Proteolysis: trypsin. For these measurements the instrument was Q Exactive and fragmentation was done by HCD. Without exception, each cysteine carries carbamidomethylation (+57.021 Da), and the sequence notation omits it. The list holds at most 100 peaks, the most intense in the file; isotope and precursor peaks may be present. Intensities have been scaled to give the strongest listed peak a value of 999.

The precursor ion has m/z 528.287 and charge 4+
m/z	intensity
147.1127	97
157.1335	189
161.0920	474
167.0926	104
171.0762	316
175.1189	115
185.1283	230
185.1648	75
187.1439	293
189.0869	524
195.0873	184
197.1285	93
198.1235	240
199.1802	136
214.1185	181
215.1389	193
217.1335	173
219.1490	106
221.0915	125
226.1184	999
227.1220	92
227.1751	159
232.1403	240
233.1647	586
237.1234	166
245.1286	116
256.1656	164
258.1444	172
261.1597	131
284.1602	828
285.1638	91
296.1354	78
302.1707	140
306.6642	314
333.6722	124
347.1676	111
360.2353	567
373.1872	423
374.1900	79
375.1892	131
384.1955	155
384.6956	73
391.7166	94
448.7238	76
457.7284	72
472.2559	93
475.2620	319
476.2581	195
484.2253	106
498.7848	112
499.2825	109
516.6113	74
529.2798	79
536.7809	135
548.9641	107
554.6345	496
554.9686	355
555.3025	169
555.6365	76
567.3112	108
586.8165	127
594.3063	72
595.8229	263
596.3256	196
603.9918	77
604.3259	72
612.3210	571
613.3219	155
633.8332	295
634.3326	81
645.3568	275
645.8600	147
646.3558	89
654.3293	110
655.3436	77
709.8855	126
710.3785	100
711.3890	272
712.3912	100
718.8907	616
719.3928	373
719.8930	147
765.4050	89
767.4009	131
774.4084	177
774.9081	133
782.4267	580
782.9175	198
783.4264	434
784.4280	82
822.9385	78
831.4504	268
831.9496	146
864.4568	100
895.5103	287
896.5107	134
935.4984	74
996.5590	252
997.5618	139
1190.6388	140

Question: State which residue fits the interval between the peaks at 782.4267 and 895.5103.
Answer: A residue mass of 113.0841, that of leucine or isoleucine (L/I), matches the observed gap of 113.0836.

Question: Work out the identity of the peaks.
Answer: 147.1127 -> y1, 157.1335 -> int. IA-CO, 161.0920 -> a2, 167.0926 -> int. GH-CO, 171.0762 -> b2-H2O, 185.1283 -> int. IA, 187.1439 -> int. TI-CO, 189.0869 -> b2, 195.0873 -> int. GH, 197.1285 -> int. TI-H2O, 198.1235 -> int. PQ-CO, 215.1389 -> int. TI, 217.1335 -> int. FP-CO, 226.1184 -> int. PQ, 227.1220 -> int. PQ iso1, 233.1647 -> int. IF-CO, 245.1286 -> int. FP, 261.1597 -> int. IF, 284.1602 -> b3-H2O, 285.1638 -> b3-H2O iso1, 296.1354 -> int. GHT, 302.1707 -> b3, 306.6642 -> y5²⁺, 360.2353 -> y3, 373.1872 -> int. FPQ, 374.1900 -> int. FPQ iso1, 391.7166 -> y7²⁺, 472.2559 -> int. PQFV, 475.2620 -> y4, 498.7848 -> y9²⁺, 499.2825 -> y9²⁺ iso1, 529.2798 -> int. PQFVG, 554.6345 -> y15³⁺, 554.9686 -> y15³⁺ iso1, 555.3025 -> y15³⁺ iso2, 555.6365 -> y15³⁺ iso3, 567.3112 -> y10²⁺, 586.8165 -> y11-H2O²⁺, 594.3063 -> y5-H2O, 595.8229 -> y11²⁺, 596.3256 -> y11²⁺ iso1, 612.3210 -> y5, 613.3219 -> y5 iso1, 645.3568 -> y12²⁺, 645.8600 -> y12²⁺ iso1, 646.3558 -> y12²⁺ iso2, 655.3436 -> b18³⁺, 709.8855 -> y13-H2O²⁺, 710.3785 -> y13-NH3²⁺, 711.3890 -> y6, 712.3912 -> y6 iso1, 718.8907 -> y13²⁺, 719.3928 -> y13²⁺ iso1, 719.8930 -> y13²⁺ iso2, 765.4050 -> y7-NH3, 774.4084 -> y14-NH3²⁺, 774.9081 -> y14-NH3²⁺ iso1, 782.4267 -> y7, 782.9175 -> y14²⁺, 783.4264 -> y7 iso1, 784.4280 -> y7 iso2, 822.9385 -> y15-NH3²⁺, 831.4504 -> y15²⁺, 831.9496 -> y15²⁺ iso1, 895.5103 -> y8, 896.5107 -> y8 iso1, 996.5590 -> y9, 997.5618 -> y9 iso1, 1190.6388 -> y11

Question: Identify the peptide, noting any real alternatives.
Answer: STIFPQFVGHTIAVHDGRK
ID confidence: almost certain

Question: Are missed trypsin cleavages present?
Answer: 1 in total, after R18.

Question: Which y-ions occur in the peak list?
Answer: y1, y3, y4, y5, y6, y7, y8, y9, y10, y11, y12, y13, y14 and y15.